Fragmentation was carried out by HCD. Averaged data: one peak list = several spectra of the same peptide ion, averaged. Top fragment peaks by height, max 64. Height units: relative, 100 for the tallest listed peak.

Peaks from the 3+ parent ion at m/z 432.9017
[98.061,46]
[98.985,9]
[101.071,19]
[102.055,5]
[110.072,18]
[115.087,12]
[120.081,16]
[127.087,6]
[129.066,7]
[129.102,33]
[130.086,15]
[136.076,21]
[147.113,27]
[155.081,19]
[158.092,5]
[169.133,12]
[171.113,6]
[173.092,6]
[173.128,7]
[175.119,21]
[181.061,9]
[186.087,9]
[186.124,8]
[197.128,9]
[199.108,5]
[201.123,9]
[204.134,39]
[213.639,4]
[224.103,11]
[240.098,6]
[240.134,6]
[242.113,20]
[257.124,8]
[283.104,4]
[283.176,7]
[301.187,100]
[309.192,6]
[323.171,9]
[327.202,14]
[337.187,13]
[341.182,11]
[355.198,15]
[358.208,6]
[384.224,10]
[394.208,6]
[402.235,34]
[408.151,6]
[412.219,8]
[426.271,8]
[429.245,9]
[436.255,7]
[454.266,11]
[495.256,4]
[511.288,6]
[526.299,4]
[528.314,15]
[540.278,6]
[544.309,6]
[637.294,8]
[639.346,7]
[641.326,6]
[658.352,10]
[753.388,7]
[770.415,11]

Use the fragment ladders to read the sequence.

In neutral form, the 3+ precursor at m/z 432.9017 has a mass of 1295.683 Da.

y series, read from the C-terminus, starting from water plus a proton (19.018):
y1 147.113: +128.095 = K
y2 204.134: +57.021 = G
y3 301.187: +97.053 = P
y4 402.235: +101.048 = T
y ion 544.309: +142.074 = tentatively A + A
y ion 658.352: +114.043 = N
Spacing between the final y ion and MH+: 638.34 = a gap, not read here

b ladder from the N-terminus, baseline proton = 1.007:
b2 197.128: +196.121 = a gap that fits P + V (order open)
b4 341.182: +144.054 = a gap that fits G + S (order open)
b5 454.266: +113.084 = L/I
b6 511.288: +57.022 = G
b7 639.346: +128.058 = Q
b8 753.388: +114.042 = N

Partial sequence: <gap 196.121><gap 144.054>LGQN<gap 142.074>TPGK. L is written for L/I.

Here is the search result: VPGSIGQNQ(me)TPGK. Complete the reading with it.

The gap of 196.121 is VP, calculated 196.121.
The gap of 144.054 is GS, calculated 144.053.
The gap of 142.074 is Q(me), calculated 142.074.
Peptide mass: 1295.683 Da (calculated).

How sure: confident, 99%
Fragment annotation: y1+ at 147.113, y2+ at 204.134, y3+ at 301.187, y4+ at 402.235, y5+ at 544.309, y6+ at 658.352, b2+ at 197.128, b4+ at 341.182, b5+ at 454.266, b6+ at 511.288, b7+ at 639.346, b8+ at 753.388, y1-H2O+ at 129.102, y1-NH3+ at 130.086, y2-H2O+ at 186.124, y3-H2O+ at 283.176, y4-H2O+ at 384.224, y5-H2O+ at 526.299, y6-NH3+ at 641.326, b4-H2O+ at 323.171, b5-H2O+ at 436.255, a2+ at 169.133, a5+ at 426.271, int(PGS-H2O) at 224.103, int(PGS) at 242.113, int(PGSI) at 355.198, int(PGSIG) at 412.219, int(PGSIGQ) at 540.278, imm Q at 101.071